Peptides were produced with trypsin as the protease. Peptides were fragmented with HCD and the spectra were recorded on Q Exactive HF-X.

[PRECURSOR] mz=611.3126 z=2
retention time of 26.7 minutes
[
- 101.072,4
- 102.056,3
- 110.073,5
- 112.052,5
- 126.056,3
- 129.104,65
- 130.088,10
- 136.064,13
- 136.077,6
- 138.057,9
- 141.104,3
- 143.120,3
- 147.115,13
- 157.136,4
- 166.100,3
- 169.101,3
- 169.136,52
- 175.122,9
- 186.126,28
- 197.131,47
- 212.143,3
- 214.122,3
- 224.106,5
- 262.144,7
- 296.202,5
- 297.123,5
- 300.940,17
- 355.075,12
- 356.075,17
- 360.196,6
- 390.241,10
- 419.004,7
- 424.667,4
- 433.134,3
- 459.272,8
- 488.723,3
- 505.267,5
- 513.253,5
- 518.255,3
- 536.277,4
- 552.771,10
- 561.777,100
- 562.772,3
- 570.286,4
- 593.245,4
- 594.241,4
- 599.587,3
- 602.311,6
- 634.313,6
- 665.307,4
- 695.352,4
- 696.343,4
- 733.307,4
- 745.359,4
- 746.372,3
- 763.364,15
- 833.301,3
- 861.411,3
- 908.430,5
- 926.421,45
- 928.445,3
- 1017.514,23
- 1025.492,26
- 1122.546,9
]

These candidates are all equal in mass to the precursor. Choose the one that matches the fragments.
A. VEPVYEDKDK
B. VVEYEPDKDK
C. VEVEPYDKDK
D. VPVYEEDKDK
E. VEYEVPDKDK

It is D, VPVYEEDKDK. Number of matched b and y ions: 7 for A, 7 for B, 6 for C, 12 for D and 7 for E.

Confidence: 99%
Assigned peaks:
561.78: y9^2
129.10: y1-H2O
169.14: a2
197.13: b2
926.42: y7
1025.49: y8
763.36: y6
147.12: y1
390.24: y3
130.09: y1-NH3
552.77: y9-H2O^2
1122.55: y9
262.14: y2
136.08: imm(Y)
634.31: y5
360.20: int(PVY)
602.31: parent-H2O^2
513.25: y8^2
505.27: y4
296.20: b3
102.06: imm(E)